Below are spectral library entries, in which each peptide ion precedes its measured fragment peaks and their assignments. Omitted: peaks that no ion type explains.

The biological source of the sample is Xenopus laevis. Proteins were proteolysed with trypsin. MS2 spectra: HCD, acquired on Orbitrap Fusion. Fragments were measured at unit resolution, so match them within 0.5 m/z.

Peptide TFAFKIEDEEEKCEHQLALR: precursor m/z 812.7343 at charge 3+
BEGIN PEAKS
175.16 ... 47 (y1)
221.10 ... 51 (a2)
249.07 ... 52 (b2)
320.08 ... 55 (b3)
472.40 ... 27 (y4)
600.28 ... 24 (y5)
613.78 ... 39 (y10++)
730.34 ... 30 (y18+++)
737.51 ... 30 (y6)
779.28 ... 28 (y19+++)
865.07 ... 100 (y14++)
921.48 ... 92 (y15++)
969.42 ... 29 (y8)
985.67 ... 94 (y16++)
1059.20 ... 38 (y17++)
1094.72 ... 47 (y18++)
END PEAKS
Confidence: high